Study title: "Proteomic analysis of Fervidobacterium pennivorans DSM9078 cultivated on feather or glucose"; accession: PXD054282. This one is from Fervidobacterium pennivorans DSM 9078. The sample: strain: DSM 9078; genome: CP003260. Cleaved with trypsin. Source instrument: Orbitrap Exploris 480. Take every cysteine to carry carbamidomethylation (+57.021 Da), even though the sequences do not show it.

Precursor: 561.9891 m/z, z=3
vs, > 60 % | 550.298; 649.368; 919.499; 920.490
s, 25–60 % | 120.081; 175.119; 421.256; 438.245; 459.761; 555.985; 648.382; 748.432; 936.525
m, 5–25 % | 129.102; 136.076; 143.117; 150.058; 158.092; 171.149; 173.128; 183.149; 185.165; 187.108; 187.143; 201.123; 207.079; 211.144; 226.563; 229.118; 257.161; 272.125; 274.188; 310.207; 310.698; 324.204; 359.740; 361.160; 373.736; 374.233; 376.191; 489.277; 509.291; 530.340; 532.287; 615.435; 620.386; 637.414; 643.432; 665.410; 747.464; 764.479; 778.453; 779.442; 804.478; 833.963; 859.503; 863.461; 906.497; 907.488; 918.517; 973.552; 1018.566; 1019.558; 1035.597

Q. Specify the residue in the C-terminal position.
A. That is arginine (R).

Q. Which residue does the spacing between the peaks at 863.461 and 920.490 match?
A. The gap amounts to 57.029; the matching residue is glycine (G) at residue mass 57.021.

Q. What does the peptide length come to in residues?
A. The peptide is 15 residues long.

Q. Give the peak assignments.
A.
175.119  y_1
274.188  y_2
421.256  y_3
550.298  y_4
649.368  y_5
748.432  y_6
863.461  y_7
920.490  y_8
1019.558  y_9
778.453  y_14^2
665.410  b_6
764.479  b_7
936.525  b_9
1035.597  b_10
257.161  y_2-NH3
532.287  y_4-H2O
438.245  b_4-NH3
648.382  b_6-NH3
324.204  b_6-H2O^2
373.736  b_7-H2O^2
374.233  b_7-NH3^2
804.478  b_8-NH3
918.517  b_9-H2O
919.499  b_9-NH3
459.761  b_9-H2O^2
1018.566  b_10-NH3
509.291  b_10-H2O^2
158.092  a_2
637.414  a_6
555.985  p-H2O^3
183.149  int. PI-CO
201.123  int. VE-CO
211.144  int. PI
229.118  int. VE
272.125  int. VGD
120.081  imm. F

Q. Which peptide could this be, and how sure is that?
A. QGIRPIVGDVVEFVR [firm, 99%]

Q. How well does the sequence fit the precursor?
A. Compared with the calculated m/z (561.9895), the error amounts to -0.8 ppm.

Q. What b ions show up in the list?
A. b6, b7, b9 and b10.